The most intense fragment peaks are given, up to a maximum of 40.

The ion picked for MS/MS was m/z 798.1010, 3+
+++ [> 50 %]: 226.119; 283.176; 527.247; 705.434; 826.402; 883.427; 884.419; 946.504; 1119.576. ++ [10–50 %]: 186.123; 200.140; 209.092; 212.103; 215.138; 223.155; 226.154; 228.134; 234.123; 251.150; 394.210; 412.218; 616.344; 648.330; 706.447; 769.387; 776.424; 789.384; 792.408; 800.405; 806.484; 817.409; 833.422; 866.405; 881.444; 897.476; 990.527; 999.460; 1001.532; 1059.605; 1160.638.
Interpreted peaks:
648.330  y_5
776.424  y_6
990.527  y_8
1119.576  y_9
833.422  b_7
946.504  b_8
1059.605  b_9
1160.638  b_10
1001.532  b_17++
234.123  a_2
Putative peptide: NFLNRTSLLTLEDVKQELMK 0.90
Modified residues: none
Formula: C105H178N28O33S
Monoisotopic mass: 2391.2832 Da
Protein's organism: Mus musculus
Observed mass: 2391.281 Da

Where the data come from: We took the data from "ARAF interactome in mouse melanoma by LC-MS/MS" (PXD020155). Sample species: Mus musculus. The study asks which proteins bind ARAF in NRAS-mutated mouse melanoma cells. Endogenous ARAF was immunoprecipitated from ARAF-only cells (BRAF and CRAF double knockout, 5 replicates) and from control cells with shRNA knockdown of ARAF (4 replicates). The immune complexes were compared by label-free quantitative LC-MS/MS. Sample details: strain: NRAS-mutated mouse melanoma cells; material: cultured melanoma cells; medium: HAM F-12 with 10% fetal bovine serum; extract: anti-ARAF immunoprecipitation, on-bead tryptic digest. Protease used: trypsin. Precursors were fragmented using HCD; instrument: Q Exactive HF-X.